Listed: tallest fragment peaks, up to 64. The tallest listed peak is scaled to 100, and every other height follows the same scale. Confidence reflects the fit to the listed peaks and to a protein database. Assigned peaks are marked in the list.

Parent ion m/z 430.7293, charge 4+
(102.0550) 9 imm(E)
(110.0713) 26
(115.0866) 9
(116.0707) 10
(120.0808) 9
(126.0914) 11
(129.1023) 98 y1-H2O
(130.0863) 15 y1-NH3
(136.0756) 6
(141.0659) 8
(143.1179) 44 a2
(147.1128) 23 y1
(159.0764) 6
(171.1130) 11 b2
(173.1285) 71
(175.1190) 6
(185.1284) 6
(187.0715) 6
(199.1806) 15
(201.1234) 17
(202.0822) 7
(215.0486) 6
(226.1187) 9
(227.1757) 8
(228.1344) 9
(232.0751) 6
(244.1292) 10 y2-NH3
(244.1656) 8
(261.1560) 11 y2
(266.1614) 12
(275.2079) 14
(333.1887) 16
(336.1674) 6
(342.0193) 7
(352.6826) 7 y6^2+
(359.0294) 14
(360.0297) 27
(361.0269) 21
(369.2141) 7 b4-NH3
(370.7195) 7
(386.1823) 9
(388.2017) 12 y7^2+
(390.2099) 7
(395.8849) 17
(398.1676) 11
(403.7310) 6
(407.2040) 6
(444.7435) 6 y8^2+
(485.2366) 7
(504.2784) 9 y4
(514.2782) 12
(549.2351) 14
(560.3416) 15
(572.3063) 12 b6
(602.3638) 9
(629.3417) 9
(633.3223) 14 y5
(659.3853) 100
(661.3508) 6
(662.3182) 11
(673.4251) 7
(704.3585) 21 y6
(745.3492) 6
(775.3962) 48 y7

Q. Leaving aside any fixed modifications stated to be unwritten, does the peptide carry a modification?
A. Yes, the peptide bears oxidation on M7.

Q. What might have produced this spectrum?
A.
  GIKSEGM[Oxidation]LIAAEDKNK [0.99]